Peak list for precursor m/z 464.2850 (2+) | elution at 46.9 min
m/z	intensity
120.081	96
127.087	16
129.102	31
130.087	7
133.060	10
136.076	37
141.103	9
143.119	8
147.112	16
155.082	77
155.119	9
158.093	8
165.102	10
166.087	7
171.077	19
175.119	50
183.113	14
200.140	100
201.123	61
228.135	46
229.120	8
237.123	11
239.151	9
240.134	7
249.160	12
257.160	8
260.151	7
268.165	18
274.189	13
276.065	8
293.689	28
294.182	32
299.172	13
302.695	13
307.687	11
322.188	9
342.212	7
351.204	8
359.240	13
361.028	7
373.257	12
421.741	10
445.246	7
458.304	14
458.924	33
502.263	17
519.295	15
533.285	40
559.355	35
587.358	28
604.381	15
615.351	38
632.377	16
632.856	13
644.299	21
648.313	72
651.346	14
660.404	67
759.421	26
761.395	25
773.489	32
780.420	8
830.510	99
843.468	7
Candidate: PGLTTVLAR [99%]
Modified residues: none
Monoisotopic mass: 926.5549 Da
Explained intensity: 29%
Bonds covered: 7 of 8
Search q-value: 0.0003
Species: Homo sapiens
Neutral mass: 926.555 Da
Peak assignments: 175.119 y1 | 359.240 y3 | 458.304 y4 | 559.355 y5 | 660.404 y6 | 773.489 y7 | 830.510 y8 | 155.082 b2 | 268.165 b3 | 158.093 y1-NH3 | 342.212 y3-NH3 | 351.204 b4-H2O | 127.087 a2

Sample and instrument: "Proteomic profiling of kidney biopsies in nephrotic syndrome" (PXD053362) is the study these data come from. Organism(s): Homo sapiens. Recorded for this sample: material: laser-microdissected kidney biopsy tissue (FFPE); clinical group: idiopathic nephrotic syndrome. The enzyme used for digestion was trypsin. Spectra were recorded on Orbitrap Exploris 480 using HCD fragmentation.